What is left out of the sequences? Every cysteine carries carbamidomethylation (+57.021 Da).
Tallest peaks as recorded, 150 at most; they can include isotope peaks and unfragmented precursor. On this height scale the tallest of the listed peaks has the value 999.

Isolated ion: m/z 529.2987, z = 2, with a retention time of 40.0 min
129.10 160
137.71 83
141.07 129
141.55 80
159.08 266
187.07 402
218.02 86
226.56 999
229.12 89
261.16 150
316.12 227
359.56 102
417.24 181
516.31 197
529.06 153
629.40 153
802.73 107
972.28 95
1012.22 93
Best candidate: GEEIIVGVNK
Confidence: secure
Mods: none | Molecular formula: C46H80N12O16 | Monoisotopic mass: 1056.5815 Da | Precursor error: +1.2 ppm | Intensity explained: 46% | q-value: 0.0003 | Species: Fervidobacterium gondwanense | Measured neutral mass: 1056.583 Da | Residues the ladder does not order: G1-E2, G7-V8, N9-K10
Fragment annotation: y1-H2O = 129.10, a2 = 159.08, b2 = 187.07, y2 = 261.16, b3 = 316.12, y4 = 417.24, y5 = 516.31, y6 = 629.40

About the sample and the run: The sample material stems from Fervidobacterium gondwanense DSM 13020. Recorded for this sample: strain: DSM 13020; genome: CP126501. The enzyme used for digestion was trypsin. The data come from Orbitrap Exploris 480.